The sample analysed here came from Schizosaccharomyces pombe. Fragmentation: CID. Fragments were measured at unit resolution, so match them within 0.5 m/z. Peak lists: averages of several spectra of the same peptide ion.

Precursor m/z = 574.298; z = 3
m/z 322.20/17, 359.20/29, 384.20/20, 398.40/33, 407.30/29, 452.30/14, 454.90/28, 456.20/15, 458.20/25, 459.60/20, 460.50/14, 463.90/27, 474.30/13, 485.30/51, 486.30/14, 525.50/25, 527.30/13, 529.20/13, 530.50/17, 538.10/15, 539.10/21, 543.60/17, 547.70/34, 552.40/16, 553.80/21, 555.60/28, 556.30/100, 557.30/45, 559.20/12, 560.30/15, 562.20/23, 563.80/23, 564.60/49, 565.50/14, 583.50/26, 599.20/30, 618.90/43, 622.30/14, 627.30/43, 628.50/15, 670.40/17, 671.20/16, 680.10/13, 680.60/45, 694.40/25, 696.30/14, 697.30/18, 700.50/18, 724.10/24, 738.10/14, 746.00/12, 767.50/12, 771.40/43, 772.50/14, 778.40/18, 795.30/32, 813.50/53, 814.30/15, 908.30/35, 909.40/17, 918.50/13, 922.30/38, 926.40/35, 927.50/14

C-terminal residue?
Arginine (R)

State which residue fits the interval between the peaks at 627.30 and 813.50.
Delta = 186.20; match: tryptophan (W) (residue mass 186.08).

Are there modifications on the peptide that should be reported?
No.

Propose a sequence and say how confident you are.
LNQENPVIWAAYFR, very high

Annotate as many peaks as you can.
- 322.20: y2
- 398.40: b7^2
- 454.90: b8^2
- 463.90: y7^2
- 485.30: y3 or b4
- 547.70: b9^2
- 556.30: y4
- 557.30: y4+i
- 583.50: b10^2
- 599.20: b5
- 618.90: y10^2 or b11^2
- 627.30: y5
- 696.30: b6
- 700.50: b12^2
- 795.30: b7 or y6-H2O
- 813.50: y6
- 908.30: b8
- 909.40: b8+i
- 926.40: y7
- 927.50: y7+i

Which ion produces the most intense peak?
m/z 556.30 is identified as y4, representing the last 4 residues (AYFR), charge 1+.